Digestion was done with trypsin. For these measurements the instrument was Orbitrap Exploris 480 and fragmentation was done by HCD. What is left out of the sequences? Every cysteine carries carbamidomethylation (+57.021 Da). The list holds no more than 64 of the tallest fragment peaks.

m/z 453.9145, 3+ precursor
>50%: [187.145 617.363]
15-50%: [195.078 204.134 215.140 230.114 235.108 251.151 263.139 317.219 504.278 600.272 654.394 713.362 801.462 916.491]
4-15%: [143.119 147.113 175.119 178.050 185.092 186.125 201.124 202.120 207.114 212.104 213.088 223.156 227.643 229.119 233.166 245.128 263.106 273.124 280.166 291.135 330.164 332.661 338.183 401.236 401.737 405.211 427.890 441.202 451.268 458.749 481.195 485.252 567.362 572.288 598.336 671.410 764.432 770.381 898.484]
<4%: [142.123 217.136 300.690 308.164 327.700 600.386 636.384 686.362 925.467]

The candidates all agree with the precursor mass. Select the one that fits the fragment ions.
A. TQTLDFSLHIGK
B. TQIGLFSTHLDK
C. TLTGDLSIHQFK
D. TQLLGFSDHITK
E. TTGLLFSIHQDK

A

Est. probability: 0.99
Marked peaks:
- 230.114: b2
- 916.491: y8
- 654.394: y6
- 204.134: y2
- 317.219: y3
- 801.462: y7
- 338.183: int. SLH
- 567.362: y5
- 330.164: int. TLD
- 147.113: y1
- 485.252: int. FSLH
- 212.104: b2-H2O
- 227.643: y4++
- 202.120: a2
- 213.088: b2-NH3
- 458.749: y8++
- 898.484: y8-H2O
- 451.268: int. SLHI
- 401.236: y7++
- 186.125: y2-H2O
- 327.700: y6++
- 636.384: y6-H2O